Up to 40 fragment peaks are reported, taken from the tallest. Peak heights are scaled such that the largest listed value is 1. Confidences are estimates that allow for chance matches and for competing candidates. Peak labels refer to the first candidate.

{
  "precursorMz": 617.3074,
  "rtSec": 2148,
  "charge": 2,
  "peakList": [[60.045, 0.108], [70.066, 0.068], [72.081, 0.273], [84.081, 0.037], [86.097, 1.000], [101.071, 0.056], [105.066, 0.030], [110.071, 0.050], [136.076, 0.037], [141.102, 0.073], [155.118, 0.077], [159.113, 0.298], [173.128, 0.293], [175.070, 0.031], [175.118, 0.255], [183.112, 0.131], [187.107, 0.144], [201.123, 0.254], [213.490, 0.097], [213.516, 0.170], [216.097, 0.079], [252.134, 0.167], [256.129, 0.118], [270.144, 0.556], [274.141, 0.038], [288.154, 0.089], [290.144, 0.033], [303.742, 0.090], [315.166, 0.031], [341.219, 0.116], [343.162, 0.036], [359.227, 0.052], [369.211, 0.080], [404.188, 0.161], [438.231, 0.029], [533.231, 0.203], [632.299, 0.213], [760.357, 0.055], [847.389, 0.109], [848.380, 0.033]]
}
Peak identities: 60.05 is imm(S) | 72.08 is imm(V) | 86.10 is imm(L/I) | 101.07 is imm(Q) | 159.11 is internal SV-CO | 173.13 is a2 | 175.07 is internal SS | 175.12 is y1 | 183.11 is b2-H2O | 187.11 is internal SV | 201.12 is b2 | 216.10 is internal SQ | 256.13 is internal SSV-H2O | 270.14 is b3-H2O | 274.14 is internal SSV | 288.15 is b3 | 290.14 is y2 | 315.17 is internal VSQ | 343.16 is internal VEN | 369.21 is b4-H2O | 404.19 is y3 | 533.23 is y4 | 632.30 is y5 | 760.36 is y6 | 847.39 is y7
Candidate: LSSVSQVENDR, firm
Modifications: none; Calculated mass: 1232.5997 Da; Error: +0.4 ppm; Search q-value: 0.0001; From protein: Rqc2 homolog RqcH (rqcH, A0ABN9YR85); Observed mass: 1232.600 Da; Residues whose order the peaks leave open: L1-S2

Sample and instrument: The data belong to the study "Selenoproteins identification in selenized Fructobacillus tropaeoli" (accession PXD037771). Taxon: Fructobacillus tropaeoli. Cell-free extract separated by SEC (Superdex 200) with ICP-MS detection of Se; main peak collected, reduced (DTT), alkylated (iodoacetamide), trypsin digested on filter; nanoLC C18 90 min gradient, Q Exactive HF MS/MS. Recorded for this sample: strain: CRL 2034; material: cell-free extract; medium: MRSf; time: 24 h growth; extract: size-exclusion chromatography selenium peak fraction, trypsin digest. Protease: trypsin. The instrument in this experiment was Q Exactive HF; ions were fragmented by HCD.